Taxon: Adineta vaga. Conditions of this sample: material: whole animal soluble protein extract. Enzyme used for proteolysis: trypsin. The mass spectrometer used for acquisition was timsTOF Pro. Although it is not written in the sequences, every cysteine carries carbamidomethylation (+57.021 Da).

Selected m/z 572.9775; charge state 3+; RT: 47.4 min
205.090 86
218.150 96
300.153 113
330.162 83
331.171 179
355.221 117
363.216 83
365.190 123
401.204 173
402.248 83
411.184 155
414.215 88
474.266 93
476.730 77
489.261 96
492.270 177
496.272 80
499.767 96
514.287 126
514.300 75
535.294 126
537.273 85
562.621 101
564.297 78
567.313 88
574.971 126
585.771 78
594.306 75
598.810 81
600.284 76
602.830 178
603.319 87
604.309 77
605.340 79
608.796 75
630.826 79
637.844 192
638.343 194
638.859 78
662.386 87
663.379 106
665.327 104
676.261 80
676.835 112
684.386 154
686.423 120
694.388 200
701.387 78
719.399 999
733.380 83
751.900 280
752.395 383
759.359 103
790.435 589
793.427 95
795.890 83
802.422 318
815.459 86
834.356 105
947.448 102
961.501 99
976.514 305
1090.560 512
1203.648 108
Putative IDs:
* LTDIAINWAGGLHHAK (confident, 99%)
Molecular formula: C78H121N23O21; Precursor mass error: -0.0 ppm; Matched intensity: 55%; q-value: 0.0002; Neutral mass: 1715.911 Da; Order not fixed by the main ion series: G11-L12, A15-K16
Interpreted peaks: y2 +AK at 218.15 | y4 +HH at 492.27 | y6 +GL at 662.39 | y7 +G at 719.40 | y8 +A at 790.44 | y9 +W at 976.51 | y10 +N at 1090.56 | y11 +I at 1203.65 | y12^2+ +A at 637.84 | y13^2+ +I at 694.39 | y14^2+ +D at 751.90 | y15^2+ +T at 802.42 | b3 +LTD at 330.16 | b5 +IA at 514.29 | y10-NH3^2+ at 537.27 | y15-H2O^2+ at 793.43 | b5-H2O at 496.27 | internal TDIA at 401.20 | internal INW at 414.22 | y12^2+ isotope at 638.34 | y14^2+ isotope at 752.40